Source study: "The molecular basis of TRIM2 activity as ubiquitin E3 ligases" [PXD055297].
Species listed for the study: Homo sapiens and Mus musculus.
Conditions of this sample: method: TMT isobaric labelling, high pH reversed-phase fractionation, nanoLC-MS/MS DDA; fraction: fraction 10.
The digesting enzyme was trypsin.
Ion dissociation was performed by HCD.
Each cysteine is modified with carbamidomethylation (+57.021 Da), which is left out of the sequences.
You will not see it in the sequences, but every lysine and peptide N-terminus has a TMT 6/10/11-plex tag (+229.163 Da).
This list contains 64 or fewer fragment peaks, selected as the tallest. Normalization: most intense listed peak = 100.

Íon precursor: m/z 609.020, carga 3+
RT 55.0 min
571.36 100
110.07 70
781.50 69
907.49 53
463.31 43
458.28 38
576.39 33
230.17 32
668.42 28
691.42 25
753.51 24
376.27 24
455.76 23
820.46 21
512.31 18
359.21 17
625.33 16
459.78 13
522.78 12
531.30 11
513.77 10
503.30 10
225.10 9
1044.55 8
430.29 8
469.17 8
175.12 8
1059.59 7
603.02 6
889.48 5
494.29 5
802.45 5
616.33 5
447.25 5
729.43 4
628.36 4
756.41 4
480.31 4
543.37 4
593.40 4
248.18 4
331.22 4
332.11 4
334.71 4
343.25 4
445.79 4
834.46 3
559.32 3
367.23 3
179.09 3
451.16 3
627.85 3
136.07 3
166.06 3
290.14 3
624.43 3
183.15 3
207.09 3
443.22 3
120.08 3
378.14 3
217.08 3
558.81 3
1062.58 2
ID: EVLPIHSEDISK
Probability correct: 0.99
Modified residues: only the fixed ones; Formula: C76[13C]8H139N17[15N]2O25; Calculated mass: 1824.0399 Da; Bonds covered: 11 of 11; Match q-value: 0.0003; Neutral mass: 1824.038 Da
Peak assignments:
m/z 571.36: b3
m/z 110.07: imm H
m/z 781.50: b5
m/z 907.49: y6
m/z 463.31: y2
m/z 458.28: b2
m/z 576.39: y3
m/z 230.17: cleaved tag
m/z 668.42: b4
m/z 691.42: y4
m/z 753.51: a5
m/z 376.27: y1
m/z 820.46: y5
m/z 359.21: b1
m/z 625.33: b9++
m/z 459.78: b6++
m/z 522.78: y7++
m/z 513.77: y7-H2O++
m/z 503.30: b7++
m/z 225.10: internal HS
m/z 1044.55: y7
m/z 430.29: a2
m/z 469.17: internal HSED
m/z 603.02: prec-H2O+++
m/z 889.48: y6-H2O
m/z 494.29: b7-H2O++
m/z 802.45: y5-H2O
m/z 616.33: b9-H2O++
m/z 543.37: a3
m/z 331.22: a1
m/z 332.11: internal SED
m/z 559.32: b8-H2O++ 13C
m/z 627.85: y9++
m/z 207.09: internal HS-H2O
m/z 217.08: internal SE
m/z 558.81: b8-H2O++